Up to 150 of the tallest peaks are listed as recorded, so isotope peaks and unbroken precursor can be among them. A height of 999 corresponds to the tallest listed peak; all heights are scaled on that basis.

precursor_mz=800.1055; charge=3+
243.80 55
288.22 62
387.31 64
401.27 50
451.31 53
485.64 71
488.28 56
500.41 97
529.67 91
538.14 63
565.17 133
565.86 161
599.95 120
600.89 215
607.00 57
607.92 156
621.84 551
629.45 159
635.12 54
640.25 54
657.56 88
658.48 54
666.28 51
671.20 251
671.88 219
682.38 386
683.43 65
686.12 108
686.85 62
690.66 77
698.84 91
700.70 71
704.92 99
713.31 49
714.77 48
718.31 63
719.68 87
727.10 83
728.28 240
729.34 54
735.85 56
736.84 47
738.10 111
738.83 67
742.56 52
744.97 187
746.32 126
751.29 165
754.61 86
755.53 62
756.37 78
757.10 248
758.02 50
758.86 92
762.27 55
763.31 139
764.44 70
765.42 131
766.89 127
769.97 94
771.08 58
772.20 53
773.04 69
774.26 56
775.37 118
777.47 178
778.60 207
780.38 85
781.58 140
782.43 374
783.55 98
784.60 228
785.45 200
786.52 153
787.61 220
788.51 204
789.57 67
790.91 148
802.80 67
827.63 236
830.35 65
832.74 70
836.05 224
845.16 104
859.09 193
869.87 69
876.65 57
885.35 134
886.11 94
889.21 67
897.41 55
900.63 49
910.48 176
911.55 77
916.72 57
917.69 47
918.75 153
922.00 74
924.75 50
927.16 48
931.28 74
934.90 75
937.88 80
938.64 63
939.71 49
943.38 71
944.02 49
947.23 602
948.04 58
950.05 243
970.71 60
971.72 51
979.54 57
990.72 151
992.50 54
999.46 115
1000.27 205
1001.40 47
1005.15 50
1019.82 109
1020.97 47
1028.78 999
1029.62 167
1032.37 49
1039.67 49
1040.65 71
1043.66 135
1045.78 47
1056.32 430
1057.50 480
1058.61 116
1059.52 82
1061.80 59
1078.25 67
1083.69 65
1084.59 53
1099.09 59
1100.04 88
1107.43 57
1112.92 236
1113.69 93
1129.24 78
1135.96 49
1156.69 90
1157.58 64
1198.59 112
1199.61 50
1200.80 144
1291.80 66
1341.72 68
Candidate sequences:
1. [Carbamidomethyl]-SNVKPNSGELDPLYVVEVLLR (possible, 60%)
Observed mass: 2397.295 Da
Ion assignments:
288.22,y2+
401.27,y3+
500.41,y4+
599.95,b11++
600.89,y10++
629.45,y5+
704.92,b13++
784.60,b7+
827.63,y7+
836.05,b15++
950.05,b17++
990.72,y8+
999.46,b18++
1056.32,b19++
1083.69,b10+
1084.59,b10+ isotope
1112.92,b20++
1198.59,b11+
1199.61,b11+ isotope
1200.80,y10+

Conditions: The sample under study is from Rattus norvegicus. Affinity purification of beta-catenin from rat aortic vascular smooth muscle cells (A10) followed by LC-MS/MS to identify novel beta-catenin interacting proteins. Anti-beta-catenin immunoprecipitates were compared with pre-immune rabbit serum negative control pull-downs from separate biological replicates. Recorded for this sample: strain: A10 (ATCC CRL-1476); material: aortic vascular smooth muscle cells; medium: high glucose DMEM with 10% fetal bovine serum; treatment: anti-beta-catenin antibody pull-down; extract: immunoprecipitate eluate. Enzyme used for proteolysis: trypsin. The instrument in this experiment was LTQ Orbitrap Elite; ions were fragmented by CID. Fragment m/z values are accurate only to about 0.5.